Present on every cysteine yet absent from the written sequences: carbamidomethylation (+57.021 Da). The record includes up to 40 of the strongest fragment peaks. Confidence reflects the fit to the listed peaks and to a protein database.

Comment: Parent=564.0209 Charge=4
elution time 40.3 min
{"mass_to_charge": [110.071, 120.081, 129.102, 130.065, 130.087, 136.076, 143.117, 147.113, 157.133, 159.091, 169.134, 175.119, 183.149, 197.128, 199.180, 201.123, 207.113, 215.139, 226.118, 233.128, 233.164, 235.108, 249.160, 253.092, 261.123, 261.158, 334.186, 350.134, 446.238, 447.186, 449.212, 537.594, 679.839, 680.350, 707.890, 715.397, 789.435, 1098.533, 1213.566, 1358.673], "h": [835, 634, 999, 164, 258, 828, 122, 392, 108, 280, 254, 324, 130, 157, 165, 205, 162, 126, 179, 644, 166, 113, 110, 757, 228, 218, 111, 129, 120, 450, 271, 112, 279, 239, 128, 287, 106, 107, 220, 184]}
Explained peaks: 147.113 y1, 261.158 y2, 446.238 y4, 1358.673 y10, 679.839 y10^2, 537.594 y12^3, 261.123 b2, 447.186 b4, 129.102 y1-18, 130.087 y1-17, 233.128 a2, 169.134 int PV-28, 197.128 int PV, 207.113 int YA-28, 235.108 int YA, 253.092 int HD, 334.186 int PVH, 350.134 int YAD, 449.212 int DPVH, 110.071 imm H, 136.076 imm Y, 159.091 imm W
Peptide call: PYADPVHDPTWRWWANNK
Confidence in the match: 0.90
Monoisotopic mass: 2252.0552 Da; Error: -0.3 ppm; Share of listed intensity explained: 69%; Backbone bonds with an ion: 7 of 17; Measured neutral mass: 2252.054 Da; Order taken from the database: P1-Y2, A3-D4, P5-V6, H7-D8, P9-W14, A15-N16

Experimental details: Fragmented using HCD. These are synthetic peptides, not a digest.